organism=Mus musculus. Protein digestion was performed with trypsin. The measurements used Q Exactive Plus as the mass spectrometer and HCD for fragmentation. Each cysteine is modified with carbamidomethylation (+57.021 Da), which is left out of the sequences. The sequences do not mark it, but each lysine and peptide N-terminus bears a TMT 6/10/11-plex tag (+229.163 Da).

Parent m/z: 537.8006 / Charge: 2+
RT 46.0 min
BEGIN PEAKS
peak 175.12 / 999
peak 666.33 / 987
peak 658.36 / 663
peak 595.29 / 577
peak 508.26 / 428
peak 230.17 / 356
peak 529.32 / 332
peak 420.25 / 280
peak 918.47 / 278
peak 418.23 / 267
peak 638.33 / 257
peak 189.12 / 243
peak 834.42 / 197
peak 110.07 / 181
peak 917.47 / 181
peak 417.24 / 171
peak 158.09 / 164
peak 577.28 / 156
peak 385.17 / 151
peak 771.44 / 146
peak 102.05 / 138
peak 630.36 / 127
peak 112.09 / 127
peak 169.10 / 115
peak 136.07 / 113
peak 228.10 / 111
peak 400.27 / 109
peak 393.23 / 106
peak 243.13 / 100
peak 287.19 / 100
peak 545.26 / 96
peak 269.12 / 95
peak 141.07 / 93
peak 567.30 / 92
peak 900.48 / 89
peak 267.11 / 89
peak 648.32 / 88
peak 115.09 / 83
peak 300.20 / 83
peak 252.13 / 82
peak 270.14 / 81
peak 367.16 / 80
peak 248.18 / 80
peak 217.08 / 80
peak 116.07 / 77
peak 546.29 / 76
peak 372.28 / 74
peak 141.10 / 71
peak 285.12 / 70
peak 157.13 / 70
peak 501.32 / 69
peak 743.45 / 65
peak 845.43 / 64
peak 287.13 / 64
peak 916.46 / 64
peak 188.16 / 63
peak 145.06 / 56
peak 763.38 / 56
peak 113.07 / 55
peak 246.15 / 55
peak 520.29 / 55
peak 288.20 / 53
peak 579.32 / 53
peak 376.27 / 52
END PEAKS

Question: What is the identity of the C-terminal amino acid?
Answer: Arginine, written R.

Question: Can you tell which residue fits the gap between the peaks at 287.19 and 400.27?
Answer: The difference is 113.08, which corresponds to leucine or isoleucine (L/I), residue mass 113.08.

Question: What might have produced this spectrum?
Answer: GLEEELR [almost certain]

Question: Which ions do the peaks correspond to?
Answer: {"102.05": "imm. E", "112.09": "imm. R-NH3", "158.09": "y_1-NH3", "175.12": "y_1", "230.17": "tag ion", "287.19": "b_1", "288.20": "y_2", "372.28": "a_2", "400.27": "b_2", "417.24": "y_3", "501.32": "a_3", "529.32": "b_3", "546.29": "y_4", "630.36": "a_4", "658.36": "b_4", "900.48": "b_6"}

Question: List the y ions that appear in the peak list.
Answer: y1, y2, y3 and y4.

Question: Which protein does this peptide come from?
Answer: Coiled-coil domain-containing protein 88B (Ccdc88b, Q4QRL3), residues 1158 to 1164.

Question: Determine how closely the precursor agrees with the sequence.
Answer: Calculated m/z 537.8033 implies an error of -5.0 ppm.